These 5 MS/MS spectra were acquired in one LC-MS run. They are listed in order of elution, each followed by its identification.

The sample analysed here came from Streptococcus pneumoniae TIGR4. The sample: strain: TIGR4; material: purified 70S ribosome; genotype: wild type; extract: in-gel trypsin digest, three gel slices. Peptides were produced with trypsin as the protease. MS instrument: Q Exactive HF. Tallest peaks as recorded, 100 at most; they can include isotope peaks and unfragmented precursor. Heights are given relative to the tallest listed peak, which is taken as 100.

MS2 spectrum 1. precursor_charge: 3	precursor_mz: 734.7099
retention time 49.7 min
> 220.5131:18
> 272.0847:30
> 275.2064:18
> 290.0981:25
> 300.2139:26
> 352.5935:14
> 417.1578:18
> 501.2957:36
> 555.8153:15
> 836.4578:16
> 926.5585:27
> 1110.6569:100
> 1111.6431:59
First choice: SSDSSVGEETLPSPSLKPEKK (90%)
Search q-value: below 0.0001
Measured neutral mass: 2201.108 Da
Ions assigned:
mz,ion
272.0847,b3-H2O
275.2064,y2
290.0981,b3
417.1578,int(GEET)
501.2957,y4
926.5585,y8
1110.6569,y10

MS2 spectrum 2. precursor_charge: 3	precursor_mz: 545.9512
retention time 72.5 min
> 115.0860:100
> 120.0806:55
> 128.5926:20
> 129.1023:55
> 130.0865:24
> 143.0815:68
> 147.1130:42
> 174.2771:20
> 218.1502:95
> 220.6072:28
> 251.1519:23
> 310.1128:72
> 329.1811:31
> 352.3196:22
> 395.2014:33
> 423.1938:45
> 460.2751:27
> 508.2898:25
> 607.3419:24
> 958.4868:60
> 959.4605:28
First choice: AALGDHIYTSFLEAK (90%)
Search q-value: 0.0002
Measured neutral mass: 1634.832 Da
Ions assigned:
mz,ion
115.0860,a2
120.0806,immonium F
129.1023,y1-H2O
130.0865,y1-NH3
143.0815,b2
147.1130,y1
218.1502,y2
251.1519,int(HI)
310.1128,int(GDH)
329.1811,y3-H2O
460.2751,y4
607.3419,y5
958.4868,y8

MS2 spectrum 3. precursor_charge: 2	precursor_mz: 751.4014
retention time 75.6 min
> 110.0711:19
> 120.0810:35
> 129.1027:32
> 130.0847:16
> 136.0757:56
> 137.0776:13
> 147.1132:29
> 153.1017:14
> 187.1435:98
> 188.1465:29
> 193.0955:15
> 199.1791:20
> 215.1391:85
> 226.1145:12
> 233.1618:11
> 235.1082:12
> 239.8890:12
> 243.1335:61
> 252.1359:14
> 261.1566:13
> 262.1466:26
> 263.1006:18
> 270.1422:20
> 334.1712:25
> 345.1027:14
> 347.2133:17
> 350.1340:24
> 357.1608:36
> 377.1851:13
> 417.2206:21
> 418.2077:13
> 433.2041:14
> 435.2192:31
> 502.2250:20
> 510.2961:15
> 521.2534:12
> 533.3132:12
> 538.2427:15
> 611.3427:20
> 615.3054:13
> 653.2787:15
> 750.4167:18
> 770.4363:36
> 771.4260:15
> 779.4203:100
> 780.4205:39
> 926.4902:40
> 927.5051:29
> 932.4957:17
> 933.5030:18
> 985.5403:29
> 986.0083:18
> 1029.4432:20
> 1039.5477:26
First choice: LEGYLFPATYSIK (99%)
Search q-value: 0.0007
Measured neutral mass: 1500.788 Da
Ions assigned:
mz,ion
120.0810,immonium F
129.1027,y1-H2O
130.0847,y1-NH3
136.0757,immonium Y
137.0776,immonium Y isotope
147.1132,y1
215.1391,a2
243.1335,b2
350.1340,int(EGY)
510.2961,y4
611.3427,y5
779.4203,y7
780.4205,y7 isotope
926.4902,y8

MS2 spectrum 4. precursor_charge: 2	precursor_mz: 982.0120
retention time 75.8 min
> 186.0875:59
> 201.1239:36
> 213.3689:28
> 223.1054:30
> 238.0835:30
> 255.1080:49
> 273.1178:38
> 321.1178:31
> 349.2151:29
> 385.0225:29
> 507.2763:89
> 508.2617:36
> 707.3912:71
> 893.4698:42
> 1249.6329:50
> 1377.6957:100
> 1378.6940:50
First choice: GQSLTVGAGDLAWSISATTK (90%)
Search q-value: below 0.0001
Measured neutral mass: 1962.009 Da
Ions assigned:
mz,ion
186.0875,b2
201.1239,int(SL)
255.1080,b3-H2O
273.1178,b3
507.2763,y5
707.3912,y7
893.4698,y8
1249.6329,y12
1377.6957,y14
1378.6940,y14 isotope

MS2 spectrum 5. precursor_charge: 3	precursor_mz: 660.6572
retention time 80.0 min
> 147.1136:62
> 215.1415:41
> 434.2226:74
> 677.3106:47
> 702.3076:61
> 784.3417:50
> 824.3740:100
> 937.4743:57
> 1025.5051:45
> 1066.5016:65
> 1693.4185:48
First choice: QATSADQVIELFDQASEK (90%)
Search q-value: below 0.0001
Measured neutral mass: 1978.950 Da
Ions assigned:
mz,ion
147.1136,y1
434.2226,y4
677.3106,y6
702.3076,b7
784.3417,b8-NH3
824.3740,y7
937.4743,y8
1025.5051,b10-H2O
1066.5016,y9